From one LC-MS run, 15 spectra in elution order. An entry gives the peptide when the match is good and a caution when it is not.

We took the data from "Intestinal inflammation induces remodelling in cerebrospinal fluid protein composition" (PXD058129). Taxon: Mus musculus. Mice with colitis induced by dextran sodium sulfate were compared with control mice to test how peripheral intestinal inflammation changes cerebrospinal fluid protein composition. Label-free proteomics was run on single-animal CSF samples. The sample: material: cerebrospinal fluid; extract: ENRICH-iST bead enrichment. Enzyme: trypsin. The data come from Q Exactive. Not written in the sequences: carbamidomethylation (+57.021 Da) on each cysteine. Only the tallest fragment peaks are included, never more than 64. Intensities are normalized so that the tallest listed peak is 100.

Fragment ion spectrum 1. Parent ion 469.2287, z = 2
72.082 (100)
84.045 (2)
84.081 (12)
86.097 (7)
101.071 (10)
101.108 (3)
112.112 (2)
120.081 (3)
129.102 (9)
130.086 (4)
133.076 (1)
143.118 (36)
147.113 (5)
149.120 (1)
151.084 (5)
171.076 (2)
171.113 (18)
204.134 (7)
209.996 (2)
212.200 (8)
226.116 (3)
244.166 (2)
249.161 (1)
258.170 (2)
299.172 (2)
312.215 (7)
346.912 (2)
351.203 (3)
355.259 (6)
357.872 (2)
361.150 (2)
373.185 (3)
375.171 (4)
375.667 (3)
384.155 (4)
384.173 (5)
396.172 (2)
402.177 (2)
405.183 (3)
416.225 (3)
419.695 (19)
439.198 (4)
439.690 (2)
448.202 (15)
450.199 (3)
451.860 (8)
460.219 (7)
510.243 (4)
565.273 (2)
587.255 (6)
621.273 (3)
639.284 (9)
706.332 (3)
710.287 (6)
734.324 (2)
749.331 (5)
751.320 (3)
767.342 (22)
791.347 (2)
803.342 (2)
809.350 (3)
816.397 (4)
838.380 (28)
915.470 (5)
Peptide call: VAQEHFGK plus a sodium ion in place of a proton (+21.982 Da), site not determined
How sure: 90%
Also possible: n/a
Ions assigned: 72.08 (imm. V); 84.05 (imm. Q-NH3); 84.08 (imm. K-NH3); 101.07 (imm. Q); 101.11 (imm. K); 120.08 (imm. F); 129.10 (y1-H2O); 130.09 (y1-NH3); 143.12 (a2); 147.11 (y1); 171.11 (b2); 204.13 (y2); 299.17 (b3); 351.20 (y3); 375.17 (y6-H2O++); 375.67 (y6-NH3++); 384.17 (y6++); 396.17 (b7++); 419.70 (y7++); 450.20 (b4); 460.22 (p-H2O++); 587.26 (b5); 621.27 (y5-H2O); 639.28 (y5); 706.33 (a6); 734.32 (b6); 749.33 (y6-H2O); 767.34 (y6); 791.35 (b7); 838.38 (y7)

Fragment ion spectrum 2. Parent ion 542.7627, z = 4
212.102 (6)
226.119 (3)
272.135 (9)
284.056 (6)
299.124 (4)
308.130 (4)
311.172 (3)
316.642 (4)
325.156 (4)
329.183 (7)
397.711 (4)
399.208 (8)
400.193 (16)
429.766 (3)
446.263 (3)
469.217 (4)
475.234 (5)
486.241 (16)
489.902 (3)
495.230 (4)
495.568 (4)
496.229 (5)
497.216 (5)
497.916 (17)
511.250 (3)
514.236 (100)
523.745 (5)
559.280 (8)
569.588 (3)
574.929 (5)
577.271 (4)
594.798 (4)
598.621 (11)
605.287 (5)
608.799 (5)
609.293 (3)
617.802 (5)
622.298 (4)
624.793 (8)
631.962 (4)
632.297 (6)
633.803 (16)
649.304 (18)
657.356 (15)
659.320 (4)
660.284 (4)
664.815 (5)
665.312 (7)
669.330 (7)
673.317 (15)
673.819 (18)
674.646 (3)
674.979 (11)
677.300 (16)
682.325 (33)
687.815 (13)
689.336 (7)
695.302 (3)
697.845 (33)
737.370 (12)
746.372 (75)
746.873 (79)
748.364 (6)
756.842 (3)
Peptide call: no confident match

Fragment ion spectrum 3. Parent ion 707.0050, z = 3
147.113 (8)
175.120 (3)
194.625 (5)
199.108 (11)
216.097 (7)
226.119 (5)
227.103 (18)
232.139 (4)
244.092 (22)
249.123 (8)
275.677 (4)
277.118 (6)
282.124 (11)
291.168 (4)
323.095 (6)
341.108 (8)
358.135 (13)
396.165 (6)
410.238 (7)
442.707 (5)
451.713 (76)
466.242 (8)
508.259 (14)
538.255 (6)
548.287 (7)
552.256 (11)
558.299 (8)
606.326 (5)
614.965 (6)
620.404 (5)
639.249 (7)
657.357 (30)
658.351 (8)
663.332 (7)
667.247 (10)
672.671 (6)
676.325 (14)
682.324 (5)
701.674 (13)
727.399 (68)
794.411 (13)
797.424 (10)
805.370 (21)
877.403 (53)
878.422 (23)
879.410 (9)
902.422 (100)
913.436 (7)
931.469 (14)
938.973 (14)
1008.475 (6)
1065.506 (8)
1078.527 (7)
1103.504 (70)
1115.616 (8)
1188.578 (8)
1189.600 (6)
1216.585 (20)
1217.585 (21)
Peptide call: FEIRTDDPELPEENQASK via the M+1 peak
How sure: 90%
Also possible: n/a
Intensity explained: 55%; Bonds covered: 7 of 17; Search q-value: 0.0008
Ions assigned: 147.11 (y1); 199.11 (int PE-CO); 216.10 (int EN-CO); 227.10 (int PE); 244.09 (int EN); 249.12 (a2); 277.12 (b2); 442.71 (y8-H2O++); 451.71 (y8++); 508.26 (y9++); 552.26 (b9++); 676.33 (y6); 805.37 (y7); 877.40 (b7); 902.42 (y8); 1103.50 (b9); 1216.59 (b10); 1217.59 (b10 isotope)

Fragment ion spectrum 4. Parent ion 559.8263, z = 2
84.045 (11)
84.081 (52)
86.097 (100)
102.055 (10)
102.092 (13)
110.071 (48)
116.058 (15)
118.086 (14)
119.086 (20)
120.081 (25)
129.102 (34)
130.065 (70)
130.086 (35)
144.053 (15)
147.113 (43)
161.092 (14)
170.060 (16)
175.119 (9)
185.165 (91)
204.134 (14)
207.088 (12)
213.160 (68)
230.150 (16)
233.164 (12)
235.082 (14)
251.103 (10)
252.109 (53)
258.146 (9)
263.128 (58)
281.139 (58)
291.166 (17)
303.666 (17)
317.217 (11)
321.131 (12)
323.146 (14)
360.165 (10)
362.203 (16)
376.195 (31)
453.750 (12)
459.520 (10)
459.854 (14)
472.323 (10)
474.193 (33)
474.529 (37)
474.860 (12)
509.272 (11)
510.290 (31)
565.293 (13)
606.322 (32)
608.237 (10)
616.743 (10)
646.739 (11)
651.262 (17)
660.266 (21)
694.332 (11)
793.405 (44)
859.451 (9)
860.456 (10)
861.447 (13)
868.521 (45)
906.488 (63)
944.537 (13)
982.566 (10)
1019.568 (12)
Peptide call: VLIVEPEGIK with a sodium ion in place of a proton (+21.982 Da); the site is not settled
How sure: 90%
Also possible: n/a
Ions assigned: 84.05 (imm. E-H2O); 84.08 (imm. K-NH3); 86.10 (imm. L/I); 102.06 (imm. E); 129.10 (y1-H2O); 130.09 (y1-NH3); 147.11 (y1); 185.17 (a2); 213.16 (b2); 317.22 (y3); 453.75 (y8++); 510.29 (y9++); 565.29 (y5); 694.33 (y6); 793.41 (y7); 859.45 (b8); 906.49 (y8); 1019.57 (y9)

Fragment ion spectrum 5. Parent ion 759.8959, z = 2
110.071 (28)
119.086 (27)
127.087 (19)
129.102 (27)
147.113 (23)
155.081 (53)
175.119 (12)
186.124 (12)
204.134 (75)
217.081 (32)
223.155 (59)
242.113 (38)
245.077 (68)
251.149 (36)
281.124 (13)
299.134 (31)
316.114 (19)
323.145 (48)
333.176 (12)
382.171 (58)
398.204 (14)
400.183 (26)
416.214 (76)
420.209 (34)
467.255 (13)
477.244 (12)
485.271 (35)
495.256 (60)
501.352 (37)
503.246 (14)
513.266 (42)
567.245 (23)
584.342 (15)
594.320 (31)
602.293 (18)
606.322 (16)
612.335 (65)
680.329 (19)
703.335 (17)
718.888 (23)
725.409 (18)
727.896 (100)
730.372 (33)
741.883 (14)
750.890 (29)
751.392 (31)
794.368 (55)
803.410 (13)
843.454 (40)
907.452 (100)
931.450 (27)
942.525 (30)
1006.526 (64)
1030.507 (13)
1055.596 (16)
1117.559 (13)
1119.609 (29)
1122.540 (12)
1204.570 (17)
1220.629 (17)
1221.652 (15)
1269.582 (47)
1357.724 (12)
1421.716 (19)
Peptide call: PGSGTLVINIM[Oxidation]SEGK
How sure: 99%
Also possible: n/a
Intensity explained: 64%; Bonds covered: 14 of 14; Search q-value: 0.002; Taxon: Mus musculus
Ions assigned: 127.09 (a2); 129.10 (y1-H2O); 147.11 (y1); 155.08 (b2); 186.12 (y2-H2O); 204.13 (y2); 217.08 (int SE); 242.11 (b3); 281.12 (b4-H2O); 299.13 (b4); 333.18 (y3); 382.17 (b5-H2O); 400.18 (b5); 420.21 (y4); 485.27 (a6); 495.26 (b6-H2O); 503.25 (y5-CH4SO); 513.27 (b6); 567.25 (y5); 584.34 (a7); 594.32 (b7-H2O); 612.34 (b7); 680.33 (y6); 725.41 (b8); 727.90 (p-CH4SO++); 730.37 (y7-CH4SO); 750.89 (p-H2O++); 751.39 (p-H2O++ isotope); 794.37 (y7); 843.45 (y8-CH4SO); 907.45 (y8); 942.53 (y9-CH4SO); 1006.53 (y9); 1119.61 (y10); 1357.72 (y14-CH4SO); 1421.72 (y14)

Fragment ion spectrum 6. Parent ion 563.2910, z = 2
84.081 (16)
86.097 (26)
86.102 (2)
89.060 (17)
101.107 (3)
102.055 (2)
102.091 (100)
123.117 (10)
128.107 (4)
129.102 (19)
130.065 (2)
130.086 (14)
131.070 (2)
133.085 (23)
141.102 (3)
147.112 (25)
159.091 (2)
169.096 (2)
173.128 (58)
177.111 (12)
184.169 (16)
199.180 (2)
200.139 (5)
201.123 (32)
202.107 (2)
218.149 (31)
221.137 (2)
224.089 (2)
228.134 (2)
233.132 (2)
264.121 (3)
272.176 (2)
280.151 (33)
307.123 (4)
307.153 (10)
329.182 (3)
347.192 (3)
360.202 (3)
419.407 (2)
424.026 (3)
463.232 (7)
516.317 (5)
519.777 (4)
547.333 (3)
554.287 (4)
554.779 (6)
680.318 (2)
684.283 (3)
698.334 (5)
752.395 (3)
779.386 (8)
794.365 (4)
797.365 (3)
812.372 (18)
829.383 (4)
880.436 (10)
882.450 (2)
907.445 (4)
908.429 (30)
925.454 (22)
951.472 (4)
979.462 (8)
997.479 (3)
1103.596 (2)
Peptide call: SLLNSLEEAK + a sodium ion in place of a proton (+21.982 Da) (site open)
How sure: 90%
Also possible: n/a
Taxon: Mus musculus
Ions assigned: 84.08 (imm. K-NH3); 86.10 (imm. L/I); 101.11 (imm. K); 102.06 (imm. E); 129.10 (y1-H2O); 130.09 (y1-NH3); 147.11 (y1); 173.13 (a2); 200.14 (y2-H2O); 201.12 (b2); 218.15 (y2); 228.13 (int LN); 329.18 (y3-H2O); 347.19 (y3); 463.23 (y8++); 519.78 (y9++); 554.29 (p-H2O++); 554.78 (p-NH3++); 680.32 (y6-H2O); 698.33 (y6); 779.39 (b7); 794.37 (y7-H2O); 812.37 (y7); 880.44 (a8); 907.45 (y8-H2O); 908.43 (b8); 925.45 (y8); 951.47 (a9); 979.46 (b9)

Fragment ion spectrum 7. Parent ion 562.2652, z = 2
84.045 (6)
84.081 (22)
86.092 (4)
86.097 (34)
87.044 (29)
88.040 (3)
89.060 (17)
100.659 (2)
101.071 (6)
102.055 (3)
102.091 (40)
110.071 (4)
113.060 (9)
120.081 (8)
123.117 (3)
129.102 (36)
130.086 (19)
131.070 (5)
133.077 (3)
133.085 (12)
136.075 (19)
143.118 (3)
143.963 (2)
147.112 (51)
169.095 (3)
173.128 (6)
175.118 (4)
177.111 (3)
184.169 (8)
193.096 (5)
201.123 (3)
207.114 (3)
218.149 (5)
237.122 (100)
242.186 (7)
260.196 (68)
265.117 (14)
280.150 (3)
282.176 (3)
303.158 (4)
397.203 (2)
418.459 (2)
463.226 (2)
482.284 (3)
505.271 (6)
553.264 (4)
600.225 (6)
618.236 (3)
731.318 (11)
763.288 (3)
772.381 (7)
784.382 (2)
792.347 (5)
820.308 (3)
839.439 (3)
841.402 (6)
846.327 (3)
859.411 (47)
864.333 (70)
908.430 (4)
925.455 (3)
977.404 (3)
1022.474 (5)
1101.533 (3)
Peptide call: TYSFEVDLK plus a sodium ion in place of a proton (+21.982 Da), site not determined
How sure: 90%
Also possible: n/a
Taxon: Mus musculus
Ions assigned: 84.05 (imm. E-H2O); 84.08 (imm. K-NH3); 86.10 (imm. L/I); 102.06 (imm. E); 120.08 (imm. F); 129.10 (y1-H2O); 130.09 (y1-NH3); 136.08 (imm. Y); 147.11 (y1); 237.12 (a2); 242.19 (y2-H2O); 260.20 (y2); 265.12 (b2); 397.20 (y3); 553.26 (p-H2O++); 772.38 (y6); 841.40 (y7-H2O); 846.33 (b7-H2O); 859.41 (y7); 864.33 (b7); 1022.47 (y8)

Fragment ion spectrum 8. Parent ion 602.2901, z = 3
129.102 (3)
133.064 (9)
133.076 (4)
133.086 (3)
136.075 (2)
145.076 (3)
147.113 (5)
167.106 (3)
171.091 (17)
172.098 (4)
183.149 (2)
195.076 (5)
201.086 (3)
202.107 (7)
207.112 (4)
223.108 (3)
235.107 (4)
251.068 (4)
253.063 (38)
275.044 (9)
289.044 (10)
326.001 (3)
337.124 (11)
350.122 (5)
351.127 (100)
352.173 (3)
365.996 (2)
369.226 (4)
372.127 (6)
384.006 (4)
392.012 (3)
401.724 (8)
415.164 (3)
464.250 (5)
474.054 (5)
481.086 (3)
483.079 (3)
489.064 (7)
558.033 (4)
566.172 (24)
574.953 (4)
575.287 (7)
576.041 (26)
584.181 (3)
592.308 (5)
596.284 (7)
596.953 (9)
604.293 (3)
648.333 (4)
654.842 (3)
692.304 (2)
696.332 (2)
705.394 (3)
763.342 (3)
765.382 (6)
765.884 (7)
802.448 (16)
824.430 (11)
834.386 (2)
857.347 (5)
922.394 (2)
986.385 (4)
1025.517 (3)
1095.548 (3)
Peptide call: QM[Oxidation]SFSLAAEPIQGPYK and a sodium ion in place of a proton (+21.982 Da), position not fixed by the fragments
How sure: 90%
Also possible: n/a
Ions assigned: 129.10 (y1-H2O); 136.08 (imm. Y); 147.11 (y1); 401.72 (y7++); 464.25 (y4); 575.29 (y5-NH3); 592.31 (y5); 596.28 (p-H2O+++); 648.33 (y12++); 692.30 (b6-H2O); 705.39 (y6); 763.34 (b7-H2O); 765.38 (y14++); 765.88 (y14++ isotope); 802.45 (y7); 834.39 (b8-H2O); 986.39 (b9-NH3); 1095.55 (y10)

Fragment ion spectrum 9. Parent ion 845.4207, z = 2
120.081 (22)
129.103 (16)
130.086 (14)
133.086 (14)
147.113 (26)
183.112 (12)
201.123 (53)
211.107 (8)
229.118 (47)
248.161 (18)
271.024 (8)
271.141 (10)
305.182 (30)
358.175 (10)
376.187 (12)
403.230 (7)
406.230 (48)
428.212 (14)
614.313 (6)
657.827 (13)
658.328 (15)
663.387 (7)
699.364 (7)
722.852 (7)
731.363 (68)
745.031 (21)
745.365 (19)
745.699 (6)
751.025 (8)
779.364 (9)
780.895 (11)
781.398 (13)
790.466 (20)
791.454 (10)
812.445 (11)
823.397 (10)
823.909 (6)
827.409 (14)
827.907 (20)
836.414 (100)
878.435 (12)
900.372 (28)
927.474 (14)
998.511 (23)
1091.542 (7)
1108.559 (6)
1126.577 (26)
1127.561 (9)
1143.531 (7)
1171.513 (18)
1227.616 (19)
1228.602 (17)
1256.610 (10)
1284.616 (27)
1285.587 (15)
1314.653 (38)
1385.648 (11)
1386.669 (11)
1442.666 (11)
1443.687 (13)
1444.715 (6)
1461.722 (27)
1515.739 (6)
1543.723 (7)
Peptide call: EVFSTQADLSAITGTK plus a sodium ion in place of a proton (+21.982 Da), site not determined
How sure: 90%
Also possible: n/a
Ions assigned: 120.08 (imm. F); 129.10 (y1-H2O); 130.09 (y1-NH3); 147.11 (y1); 201.12 (a2); 211.11 (b2-H2O); 229.12 (b2); 248.16 (y2); 305.18 (y3); 358.18 (b3-H2O); 376.19 (b3); 406.23 (y4); 614.31 (y12++); 657.83 (y13++); 658.33 (y13++ isotope); 722.85 (y14-NH3++); 731.36 (y14++); 780.90 (y15++); 781.40 (y15++ isotope); 790.47 (y8); 836.41 (p-H2O++); 900.37 (b8); 927.47 (y9); 998.51 (y10); 1108.56 (y11-H2O); 1126.58 (y11); 1143.53 (a11); 1171.51 (b11); 1227.62 (y12); 1256.61 (a12); 1284.62 (b12); 1314.65 (y13); 1385.65 (b13); 1442.67 (b14); 1461.72 (y14); 1515.74 (a15); 1543.72 (b15)

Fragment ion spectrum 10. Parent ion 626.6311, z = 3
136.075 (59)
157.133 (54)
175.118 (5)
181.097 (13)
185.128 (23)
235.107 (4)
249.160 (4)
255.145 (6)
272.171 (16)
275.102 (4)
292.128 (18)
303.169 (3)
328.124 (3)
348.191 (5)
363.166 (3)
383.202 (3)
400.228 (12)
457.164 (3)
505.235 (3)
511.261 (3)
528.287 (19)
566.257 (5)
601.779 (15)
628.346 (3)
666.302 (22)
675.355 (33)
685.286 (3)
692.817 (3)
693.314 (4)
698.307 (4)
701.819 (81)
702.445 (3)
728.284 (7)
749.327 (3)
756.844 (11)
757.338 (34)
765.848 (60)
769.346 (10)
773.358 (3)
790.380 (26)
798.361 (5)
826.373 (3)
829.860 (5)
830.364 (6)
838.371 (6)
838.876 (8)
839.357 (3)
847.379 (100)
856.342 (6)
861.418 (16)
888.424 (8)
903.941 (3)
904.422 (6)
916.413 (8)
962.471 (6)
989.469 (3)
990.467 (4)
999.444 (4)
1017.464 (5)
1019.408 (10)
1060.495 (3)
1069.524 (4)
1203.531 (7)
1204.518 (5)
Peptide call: ALYQAEAFTADFQQPR + a sodium ion in place of a proton (+21.982 Da) (site open)
How sure: 90%
Also possible: n/a
Taxon: Mus musculus
Ions assigned: 136.08 (imm. Y); 157.13 (a2); 175.12 (y1); 185.13 (b2); 255.15 (y2-NH3); 272.17 (y2); 292.13 (int YQ); 348.19 (b3); 363.17 (int YQA); 383.20 (y3-NH3); 400.23 (y3); 511.26 (y4-NH3); 528.29 (y4); 666.30 (y11++); 675.36 (y5); 692.82 (y12-H2O++); 693.31 (y12-H2O++ isotope); 698.31 (b6); 701.82 (y12++); 756.84 (y13-H2O++); 757.34 (y13-NH3++); 765.85 (y13++); 769.35 (b7); 773.36 (y6-NH3); 790.38 (y6); 838.37 (y14-H2O++); 838.88 (y14-H2O++ isotope); 847.38 (y14++); 861.42 (y7); 888.42 (a8); 916.41 (b8); 962.47 (y8); 989.47 (a9); 990.47 (a9 isotope); 999.44 (b9-H2O); 1017.46 (b9); 1203.53 (b11)

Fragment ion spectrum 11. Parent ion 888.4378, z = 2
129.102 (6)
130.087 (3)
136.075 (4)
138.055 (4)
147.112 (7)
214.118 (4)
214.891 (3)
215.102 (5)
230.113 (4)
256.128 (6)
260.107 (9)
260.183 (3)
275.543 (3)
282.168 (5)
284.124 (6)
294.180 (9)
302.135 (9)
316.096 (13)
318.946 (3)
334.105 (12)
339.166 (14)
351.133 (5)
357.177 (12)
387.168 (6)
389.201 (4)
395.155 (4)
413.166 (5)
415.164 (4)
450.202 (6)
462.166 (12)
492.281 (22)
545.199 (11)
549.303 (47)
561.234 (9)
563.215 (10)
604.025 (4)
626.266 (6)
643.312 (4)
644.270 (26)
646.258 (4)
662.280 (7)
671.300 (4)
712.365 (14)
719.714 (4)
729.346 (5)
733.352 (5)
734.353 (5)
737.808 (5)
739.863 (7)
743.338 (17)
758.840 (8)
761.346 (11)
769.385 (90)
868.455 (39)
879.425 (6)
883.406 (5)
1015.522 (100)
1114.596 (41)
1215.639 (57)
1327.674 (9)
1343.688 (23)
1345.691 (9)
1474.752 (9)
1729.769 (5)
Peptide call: VN[Deamidated]SMQTVFVGYGPTFK
How sure: 98%
Also possible: n/a
Intensity explained: 76%; Bonds covered: 13 of 15; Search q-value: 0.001; Taxon: Mus musculus
Ions assigned: 129.10 (y1-H2O); 130.09 (y1-NH3); 136.08 (imm. Y); 147.11 (y1); 215.10 (b2); 230.11 (int QT); 256.13 (int GPT); 260.11 (int MQ); 284.12 (b3-H2O); 294.18 (y2); 302.14 (b3); 316.10 (int N[Deamidated]SM-H2O); 334.11 (int N[Deamidated]SM); 415.16 (b4-H2O); 462.17 (int N[Deamidated]SMQ); 492.28 (y4); 549.30 (y5); 561.23 (b5); 644.27 (b6-H2O); 662.28 (b6); 712.37 (y6); 733.35 (a7); 743.34 (b7-H2O); 761.35 (b7); 769.39 (y7); 868.46 (y8); 879.43 (p-H2O++); 1015.52 (y9); 1114.60 (y10); 1215.64 (y11); 1343.69 (y12)

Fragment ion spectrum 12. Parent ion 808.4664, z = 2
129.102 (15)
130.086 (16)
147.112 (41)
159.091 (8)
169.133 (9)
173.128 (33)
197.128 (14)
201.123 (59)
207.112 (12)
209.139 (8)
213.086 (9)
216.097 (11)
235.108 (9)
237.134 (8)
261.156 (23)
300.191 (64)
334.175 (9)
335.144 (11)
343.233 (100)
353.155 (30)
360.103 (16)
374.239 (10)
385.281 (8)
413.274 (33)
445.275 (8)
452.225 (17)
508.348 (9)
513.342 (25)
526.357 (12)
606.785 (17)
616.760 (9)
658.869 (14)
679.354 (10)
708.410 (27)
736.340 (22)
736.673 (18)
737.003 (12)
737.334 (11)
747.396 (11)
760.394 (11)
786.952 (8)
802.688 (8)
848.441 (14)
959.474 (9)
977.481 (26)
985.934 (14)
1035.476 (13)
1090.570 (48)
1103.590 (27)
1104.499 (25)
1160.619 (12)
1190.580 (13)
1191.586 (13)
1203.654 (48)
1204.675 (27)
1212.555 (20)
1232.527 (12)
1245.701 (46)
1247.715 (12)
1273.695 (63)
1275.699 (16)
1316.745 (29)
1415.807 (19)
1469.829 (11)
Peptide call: TVVILIETPDGIPVK with a sodium ion in place of a proton (+21.982 Da) (unlocalised)
How sure: 90%
Also possible: n/a
Taxon: Mus musculus
Ions assigned: 129.10 (y1-H2O); 130.09 (y1-NH3); 147.11 (y1); 169.13 (int PV-CO); 173.13 (a2); 197.13 (int PV); 201.12 (b2); 300.19 (b3); 343.23 (y3); 385.28 (a4); 413.27 (b4); 508.35 (b5-H2O); 513.34 (y5); 526.36 (b5); 658.87 (y12++); 708.41 (y13++); 747.40 (y7); 848.44 (y8); 959.47 (y9-H2O); 977.48 (y9); 1090.57 (y10); 1103.59 (b10); 1160.62 (b11); 1203.65 (y11); 1245.70 (a12); 1273.70 (b12); 1316.75 (y12); 1415.81 (y13); 1469.83 (b14)

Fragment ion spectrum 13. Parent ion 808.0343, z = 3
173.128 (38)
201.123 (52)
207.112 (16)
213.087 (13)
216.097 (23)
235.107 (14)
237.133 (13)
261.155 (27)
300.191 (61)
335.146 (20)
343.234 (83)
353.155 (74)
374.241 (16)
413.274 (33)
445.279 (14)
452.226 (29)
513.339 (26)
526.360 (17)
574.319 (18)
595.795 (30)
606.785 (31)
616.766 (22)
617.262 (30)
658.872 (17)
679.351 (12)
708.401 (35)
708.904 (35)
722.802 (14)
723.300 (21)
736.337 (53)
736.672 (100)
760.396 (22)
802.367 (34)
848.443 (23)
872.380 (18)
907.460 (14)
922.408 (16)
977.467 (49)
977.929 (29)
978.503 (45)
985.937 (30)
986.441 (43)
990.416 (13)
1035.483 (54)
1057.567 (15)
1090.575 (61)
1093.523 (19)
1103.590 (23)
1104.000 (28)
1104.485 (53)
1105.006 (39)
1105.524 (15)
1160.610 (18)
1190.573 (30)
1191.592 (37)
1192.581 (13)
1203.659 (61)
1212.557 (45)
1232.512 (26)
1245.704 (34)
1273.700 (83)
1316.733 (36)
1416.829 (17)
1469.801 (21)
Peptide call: SQHVQVEEGSEPDAFWEALGGK + a sodium ion in place of a proton (+21.982 Da) (site open)
How sure: 90%
Also possible: n/a
Taxon: Mus musculus
Ions assigned: 216.10 (b2); 261.16 (y3); 335.15 (b3-H2O); 353.16 (b3); 374.24 (y4); 445.28 (y5); 452.23 (b4); 574.32 (y6); 595.80 (y11++); 616.77 (b11++); 617.26 (b11++ isotope); 679.35 (b6); 722.80 (b13++); 723.30 (b13++ isotope); 736.34 (y20+++); 736.67 (y20+++ isotope); 760.40 (y7); 802.37 (p-NH3+++); 872.38 (y16++); 907.46 (y8); 978.50 (y9); 985.94 (y18++); 986.44 (y18++ isotope); 1035.48 (y19++); 1093.52 (y10); 1104.00 (y20++); 1190.57 (y11); 1232.51 (b11)

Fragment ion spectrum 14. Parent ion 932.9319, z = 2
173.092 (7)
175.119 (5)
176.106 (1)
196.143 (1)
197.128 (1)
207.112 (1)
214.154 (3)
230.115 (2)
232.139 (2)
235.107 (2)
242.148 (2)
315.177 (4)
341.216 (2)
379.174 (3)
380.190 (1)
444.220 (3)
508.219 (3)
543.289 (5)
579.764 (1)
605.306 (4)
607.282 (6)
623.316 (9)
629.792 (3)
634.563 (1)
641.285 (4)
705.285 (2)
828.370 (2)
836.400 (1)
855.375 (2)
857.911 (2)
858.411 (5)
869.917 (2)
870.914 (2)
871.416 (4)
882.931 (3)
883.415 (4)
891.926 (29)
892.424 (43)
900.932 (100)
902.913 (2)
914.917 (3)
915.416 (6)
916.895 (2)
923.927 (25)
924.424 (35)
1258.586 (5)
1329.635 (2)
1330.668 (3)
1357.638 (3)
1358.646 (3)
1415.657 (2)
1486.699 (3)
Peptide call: unknown

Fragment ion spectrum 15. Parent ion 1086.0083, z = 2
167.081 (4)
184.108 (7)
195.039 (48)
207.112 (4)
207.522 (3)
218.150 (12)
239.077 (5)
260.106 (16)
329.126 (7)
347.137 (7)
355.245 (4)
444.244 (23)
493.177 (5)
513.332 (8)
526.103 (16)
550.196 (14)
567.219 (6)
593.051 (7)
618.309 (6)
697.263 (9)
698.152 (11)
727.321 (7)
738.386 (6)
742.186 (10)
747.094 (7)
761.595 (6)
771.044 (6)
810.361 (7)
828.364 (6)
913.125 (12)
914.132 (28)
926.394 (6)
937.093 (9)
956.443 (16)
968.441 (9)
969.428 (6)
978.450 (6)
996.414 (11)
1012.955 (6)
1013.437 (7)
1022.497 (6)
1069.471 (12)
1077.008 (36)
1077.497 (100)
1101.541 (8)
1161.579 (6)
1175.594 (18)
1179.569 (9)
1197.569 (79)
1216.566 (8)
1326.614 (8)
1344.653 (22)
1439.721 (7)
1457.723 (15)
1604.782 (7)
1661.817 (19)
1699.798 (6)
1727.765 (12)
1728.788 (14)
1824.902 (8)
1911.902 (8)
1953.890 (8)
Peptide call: no confident match